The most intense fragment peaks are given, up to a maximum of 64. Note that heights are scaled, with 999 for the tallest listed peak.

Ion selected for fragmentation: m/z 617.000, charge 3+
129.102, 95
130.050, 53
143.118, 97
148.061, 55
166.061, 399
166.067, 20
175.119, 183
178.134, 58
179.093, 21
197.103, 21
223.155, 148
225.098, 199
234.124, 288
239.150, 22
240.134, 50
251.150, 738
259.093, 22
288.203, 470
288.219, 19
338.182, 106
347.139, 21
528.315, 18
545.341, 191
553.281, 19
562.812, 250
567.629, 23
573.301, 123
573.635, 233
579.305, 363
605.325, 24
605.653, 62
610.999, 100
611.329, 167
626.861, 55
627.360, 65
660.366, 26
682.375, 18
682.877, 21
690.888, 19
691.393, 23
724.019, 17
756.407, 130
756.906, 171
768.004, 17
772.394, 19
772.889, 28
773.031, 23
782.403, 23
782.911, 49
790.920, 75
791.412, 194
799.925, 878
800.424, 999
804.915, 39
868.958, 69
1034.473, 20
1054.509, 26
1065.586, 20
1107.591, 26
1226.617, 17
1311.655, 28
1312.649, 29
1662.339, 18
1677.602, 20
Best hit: IHSMQKPPRNDKELR (0.99)
Chemical formula: C78H133N27O23S; Share of listed intensity explained: 73%; Backbone bonds with an ion: 10 of 14; Precursor neutral mass: 1847.978 Da; Order taken from the database: P7-N10, K12-E13
Fragment ions:
175.12 → y1
197.10 → int(HS-CO)
223.16 → a2
225.10 → int(HS)
251.15 → b2
288.20 → y2
338.18 → b3
347.14 → int(SMQ)
528.32 → y4-NH3
545.34 → y4
562.81 → y9++
579.31 → y14+++
611.00 → prec-H2O+++
611.33 → prec-NH3+++
626.86 → y10++
627.36 → y10++ isotope
660.37 → y5
682.38 → y11-NH3++
682.88 → y11-NH3++ isotope
690.89 → y11++
691.39 → y11++ isotope
756.41 → y12++
756.91 → y12++ isotope
772.39 → b13-H2O++
772.89 → b13-NH3++
790.92 → y13-H2O++
791.41 → y13-NH3++
799.93 → y13++
800.42 → y13++ isotope
1107.59 → y9-NH3

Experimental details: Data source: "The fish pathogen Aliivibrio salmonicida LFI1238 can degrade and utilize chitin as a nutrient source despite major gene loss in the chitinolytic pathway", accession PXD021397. Species of origin: Aliivibrio salmonicida LFI1238. Sample details: strain: LFI1238; medium: minimal medium with 1% beta-chitin as sole carbon source; time: mid-exponential phase. The protease here was trypsin. MS instrument: Q Exactive | fragmentation: HCD.